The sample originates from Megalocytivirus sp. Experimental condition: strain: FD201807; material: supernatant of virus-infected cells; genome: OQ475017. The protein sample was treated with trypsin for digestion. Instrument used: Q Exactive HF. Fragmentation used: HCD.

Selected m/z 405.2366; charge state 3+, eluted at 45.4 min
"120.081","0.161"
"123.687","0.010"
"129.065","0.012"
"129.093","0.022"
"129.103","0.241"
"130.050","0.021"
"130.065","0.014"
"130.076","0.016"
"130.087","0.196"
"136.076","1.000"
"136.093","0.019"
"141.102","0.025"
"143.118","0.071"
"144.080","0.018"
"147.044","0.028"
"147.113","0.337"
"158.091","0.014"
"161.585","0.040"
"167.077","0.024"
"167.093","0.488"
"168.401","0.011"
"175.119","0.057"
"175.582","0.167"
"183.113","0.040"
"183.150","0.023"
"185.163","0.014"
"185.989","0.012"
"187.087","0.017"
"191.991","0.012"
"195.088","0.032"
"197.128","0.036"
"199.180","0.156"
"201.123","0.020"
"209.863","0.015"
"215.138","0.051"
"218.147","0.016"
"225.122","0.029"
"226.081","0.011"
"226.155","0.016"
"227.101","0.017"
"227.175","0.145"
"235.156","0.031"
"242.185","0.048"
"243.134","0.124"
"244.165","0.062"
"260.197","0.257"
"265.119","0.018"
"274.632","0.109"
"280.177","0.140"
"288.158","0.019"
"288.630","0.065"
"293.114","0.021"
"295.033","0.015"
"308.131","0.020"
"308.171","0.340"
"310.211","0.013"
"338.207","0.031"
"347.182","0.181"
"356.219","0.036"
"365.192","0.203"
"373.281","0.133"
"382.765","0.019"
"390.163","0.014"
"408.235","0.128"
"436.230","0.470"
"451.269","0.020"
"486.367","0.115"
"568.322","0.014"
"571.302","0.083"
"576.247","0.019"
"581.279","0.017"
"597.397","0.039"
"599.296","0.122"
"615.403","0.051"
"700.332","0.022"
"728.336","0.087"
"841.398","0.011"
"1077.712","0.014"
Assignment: [Carbamidomethyl]-HLGAYELLLK
Confidence: moderate, 65%
Runners-up: H[Carbamidomethyl]LGAYELLLK - very low, 25%
The site of the modification is ambiguous.
Protein: Inter-alpha-trypsin inhibitor heavy chain H4 (ITIH4, Q3T052)
Species: Bos taurus
Measured neutral mass: 1212.688 Da
Marked peaks, assuming the first:
129.07,int(GA)
129.10,y1-H2O
130.09,y1-NH3
136.08,imm Y
147.11,y1
167.09,a1
195.09,b1
199.18,int(LL-CO)
215.14,int(EL-CO)
225.12,int(EL-H2O)
227.18,int(LL)
242.19,y2-H2O
243.13,int(EL)
260.20,y2
265.12,int(YE-CO)
280.18,a2
293.11,int(YE)
308.17,b2
338.21,int(ELL-H2O)
347.18,b3-H2O
356.22,int(ELL)
365.19,b3
373.28,y3
408.24,a4
436.23,b4
486.37,y4
571.30,a5
581.28,b5-H2O
597.40,y5-H2O
599.30,b5
615.40,y5
728.34,b6